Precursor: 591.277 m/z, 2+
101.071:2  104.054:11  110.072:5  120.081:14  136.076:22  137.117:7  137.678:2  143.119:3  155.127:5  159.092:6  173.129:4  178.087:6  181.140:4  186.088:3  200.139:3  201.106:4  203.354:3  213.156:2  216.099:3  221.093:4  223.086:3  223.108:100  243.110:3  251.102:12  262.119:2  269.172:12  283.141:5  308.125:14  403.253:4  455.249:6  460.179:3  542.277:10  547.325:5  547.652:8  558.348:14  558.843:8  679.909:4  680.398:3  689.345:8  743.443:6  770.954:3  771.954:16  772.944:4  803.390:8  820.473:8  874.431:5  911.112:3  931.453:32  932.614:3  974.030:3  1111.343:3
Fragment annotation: {"y1 +K[Label:13C(6)15N(2)]": 155.13, "y2 +N": 269.17, "y3 +W": 455.25, "y4 +S": 542.28, "y5 +F": 689.35, "y6 +N": 803.39, "y7 +A": 874.43, "y8 +G": 931.45, "b2 +SY": 251.10, "b3 +G": 308.13, "y1-H2O": 137.12, "a2": 223.11, "internal AN": 186.09, "internal YG": 221.09, "internal GAN": 243.11, "internal NF": 262.12, "F immonium": 120.08, "Y immonium": 136.08, "W immonium": 159.09}
Hits:
1. SYGANFSWNK[Label:13C(6)15N(2)] (high, 99%)
Modifications: a heavy SILAC label on K10; Formula: C48[13C]6H72N12[15N]2O16; Share of listed intensity explained: 64%; Bonds covered: 8 of 9; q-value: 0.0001; Taxon: Homo sapiens; Observed mass: 1180.539 Da; Residues whose order the peaks leave open: S1-Y2

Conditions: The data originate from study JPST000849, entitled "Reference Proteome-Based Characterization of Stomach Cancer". Organism(s): Homo sapiens. Proteins were proteolysed with trypsin. The instrument was Q Exactive, and the fragmentation method was HCD.